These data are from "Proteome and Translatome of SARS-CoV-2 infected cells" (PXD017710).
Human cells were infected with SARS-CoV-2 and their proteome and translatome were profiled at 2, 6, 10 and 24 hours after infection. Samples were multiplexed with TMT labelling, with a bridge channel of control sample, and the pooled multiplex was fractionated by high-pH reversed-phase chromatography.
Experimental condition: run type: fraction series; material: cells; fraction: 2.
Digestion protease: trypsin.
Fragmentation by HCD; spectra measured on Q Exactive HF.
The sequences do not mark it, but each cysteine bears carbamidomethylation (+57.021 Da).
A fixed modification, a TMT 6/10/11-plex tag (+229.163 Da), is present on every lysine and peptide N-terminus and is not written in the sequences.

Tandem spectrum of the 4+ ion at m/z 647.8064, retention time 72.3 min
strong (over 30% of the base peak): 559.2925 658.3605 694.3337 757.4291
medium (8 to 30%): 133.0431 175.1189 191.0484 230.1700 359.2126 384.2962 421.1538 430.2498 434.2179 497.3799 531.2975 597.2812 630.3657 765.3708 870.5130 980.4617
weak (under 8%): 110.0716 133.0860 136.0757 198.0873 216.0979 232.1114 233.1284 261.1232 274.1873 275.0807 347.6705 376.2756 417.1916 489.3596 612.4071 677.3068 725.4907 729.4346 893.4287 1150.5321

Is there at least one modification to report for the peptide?
Yes, this peptide has oxidation on M13.

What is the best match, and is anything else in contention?
EAEVVLCGGTESM[Oxidation]SQAPYCVR
P(correct): 0.99

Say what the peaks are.
175.1189 [y1] | 274.1873 [y2] | 434.2179 [y3] | 597.2812 [y4] | 694.3337 [y5] | 347.6705 [y5^2] | 765.3708 [y6] | 893.4287 [y7] | 980.4617 [y8] | 359.2126 [b1] | 430.2498 [b2] | 559.2925 [b3] | 658.3605 [b4] | 757.4291 [b5] | 870.5130 [b6] | 417.1916 [y3-NH3] | 677.3068 [y5-NH3] | 1150.5321 [y10-CH4SO] | 531.2975 [a3] | 630.3657 [a4] | 729.4346 [a5] | 198.0873 [int. SQ-H2O] | 216.0979 [int. SQ] | 233.1284 [int. PY-CO] | 261.1232 [int. PY] | 275.0807 [int. CGG] | 421.1538 [int. PYC] | 133.0431 [imm C(cam)] | 136.0757 [imm Y] | 230.1700 [tag ion]

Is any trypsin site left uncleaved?
None were missed.

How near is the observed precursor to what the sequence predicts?
The theoretical m/z is 647.8053, which gives an error of +1.8 ppm.

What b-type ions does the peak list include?
b1, b2, b3, b4, b5 and b6.